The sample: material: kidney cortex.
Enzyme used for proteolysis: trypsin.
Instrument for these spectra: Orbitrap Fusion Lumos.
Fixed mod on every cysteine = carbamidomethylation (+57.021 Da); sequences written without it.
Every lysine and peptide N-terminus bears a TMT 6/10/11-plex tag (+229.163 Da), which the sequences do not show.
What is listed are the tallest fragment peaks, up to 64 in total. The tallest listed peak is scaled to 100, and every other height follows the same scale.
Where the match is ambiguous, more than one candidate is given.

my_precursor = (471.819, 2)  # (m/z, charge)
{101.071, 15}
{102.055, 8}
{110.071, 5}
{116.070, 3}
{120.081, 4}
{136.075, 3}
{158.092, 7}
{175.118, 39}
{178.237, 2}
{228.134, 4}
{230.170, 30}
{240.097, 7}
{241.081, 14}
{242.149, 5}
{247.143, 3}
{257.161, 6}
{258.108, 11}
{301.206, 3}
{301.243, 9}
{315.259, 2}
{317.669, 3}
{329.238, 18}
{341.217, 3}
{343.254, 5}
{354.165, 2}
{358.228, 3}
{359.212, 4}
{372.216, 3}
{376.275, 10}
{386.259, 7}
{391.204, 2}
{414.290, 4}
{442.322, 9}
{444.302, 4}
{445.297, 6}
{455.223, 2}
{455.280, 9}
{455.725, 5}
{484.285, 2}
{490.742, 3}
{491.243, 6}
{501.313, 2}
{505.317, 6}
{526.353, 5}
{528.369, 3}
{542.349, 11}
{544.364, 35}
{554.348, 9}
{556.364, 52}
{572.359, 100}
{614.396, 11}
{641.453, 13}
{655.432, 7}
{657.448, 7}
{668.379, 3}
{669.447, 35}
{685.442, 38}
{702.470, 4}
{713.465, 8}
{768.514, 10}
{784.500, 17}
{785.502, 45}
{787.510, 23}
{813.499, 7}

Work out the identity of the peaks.
175.118 [y1], 501.313 [y5], 614.396 [y6], 329.238 [b1], 442.322 [b2], 556.364 [b4], 669.447 [b5], 768.514 [b6], 158.092 [y1-NH3], 257.161 [y2-NH3], 484.285 [y5-NH3], 301.243 [a1], 528.369 [a4], 641.453 [a5], 228.134 [int LGG], 341.217 [int LGGL], 230.170 [intact tag]

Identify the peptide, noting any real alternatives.
  VLGGLVR (confidence 0.98)

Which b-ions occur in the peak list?
b1, b2, b4, b5 and b6.

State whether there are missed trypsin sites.
Missed cleavages: none.

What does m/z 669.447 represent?
The ion at m/z 669.447 is b5, corresponding to the first 5 residues (VLGGL), charge 1+.

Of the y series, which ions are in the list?
y1, y5 and y6.